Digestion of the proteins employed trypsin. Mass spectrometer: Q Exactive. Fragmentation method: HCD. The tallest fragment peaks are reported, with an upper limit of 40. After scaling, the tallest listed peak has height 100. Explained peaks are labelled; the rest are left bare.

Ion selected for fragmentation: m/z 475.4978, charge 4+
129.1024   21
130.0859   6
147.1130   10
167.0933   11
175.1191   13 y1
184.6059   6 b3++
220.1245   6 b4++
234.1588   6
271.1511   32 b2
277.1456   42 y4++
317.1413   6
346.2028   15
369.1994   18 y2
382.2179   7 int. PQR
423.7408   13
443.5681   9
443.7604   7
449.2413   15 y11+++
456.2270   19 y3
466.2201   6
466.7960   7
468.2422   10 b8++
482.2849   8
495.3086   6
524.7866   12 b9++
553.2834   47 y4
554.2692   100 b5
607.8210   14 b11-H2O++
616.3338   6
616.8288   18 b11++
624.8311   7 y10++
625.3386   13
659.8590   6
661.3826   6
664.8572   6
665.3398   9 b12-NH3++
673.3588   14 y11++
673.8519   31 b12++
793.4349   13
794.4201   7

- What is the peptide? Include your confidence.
  RNPADPQRIPSNPSH(+57.02)R, probability 90%

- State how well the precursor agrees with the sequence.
  Taking 475.4978 as the calculated m/z, the error equals +0.1 ppm.

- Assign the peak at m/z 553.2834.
  The peak at m/z 553.2834 comes from y4, that is, the last 4 residues (PSHR), charge 1+.

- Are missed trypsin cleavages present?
  Yes, 2: after R1 and R8.